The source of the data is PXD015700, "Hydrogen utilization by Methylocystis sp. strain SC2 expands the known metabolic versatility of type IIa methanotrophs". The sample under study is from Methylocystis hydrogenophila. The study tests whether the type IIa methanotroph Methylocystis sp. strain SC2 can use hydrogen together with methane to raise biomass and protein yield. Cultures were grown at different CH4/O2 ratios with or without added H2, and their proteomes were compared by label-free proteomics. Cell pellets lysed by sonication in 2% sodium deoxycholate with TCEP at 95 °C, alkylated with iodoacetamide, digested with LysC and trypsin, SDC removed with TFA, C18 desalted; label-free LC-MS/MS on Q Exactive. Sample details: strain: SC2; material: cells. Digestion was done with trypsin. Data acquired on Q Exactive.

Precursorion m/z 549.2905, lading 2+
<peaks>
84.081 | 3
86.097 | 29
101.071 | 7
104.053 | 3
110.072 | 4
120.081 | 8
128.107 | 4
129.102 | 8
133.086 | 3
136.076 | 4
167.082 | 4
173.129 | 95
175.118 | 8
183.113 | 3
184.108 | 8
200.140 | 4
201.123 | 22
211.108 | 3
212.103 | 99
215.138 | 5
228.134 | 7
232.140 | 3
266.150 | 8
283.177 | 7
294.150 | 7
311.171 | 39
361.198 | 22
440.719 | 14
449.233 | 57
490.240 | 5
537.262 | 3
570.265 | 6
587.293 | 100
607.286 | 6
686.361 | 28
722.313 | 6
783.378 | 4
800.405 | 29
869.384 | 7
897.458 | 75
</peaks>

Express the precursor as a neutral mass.
With 1.00728 as the proton mass, (m/z − 1.00728) × 2 = 1096.566 Da.

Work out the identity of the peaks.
{"y4": 587.293, "internal PN": 212.103, "a2": 173.129, "y7": 897.458, "y7^2+": 449.233, "internal VPN": 311.171, "y6": 800.405, "y5": 686.361, "b2": 201.123, "y2": 361.198, "y7-17^2+": 440.719, "internal PN-28": 184.108, "y1": 175.118, "y4^2+": 294.150, "y4-17": 570.265, "y3": 490.240, "y6-17": 783.378, "b2-18": 183.113, "internal PNVPE": 537.262}

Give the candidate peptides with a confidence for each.
* TVPNVPEWR (confidence 99%)

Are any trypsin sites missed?
No site was missed.

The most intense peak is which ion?
The signal at m/z 587.293 is annotated y4: the last 4 residues (PEWR), charge 1+.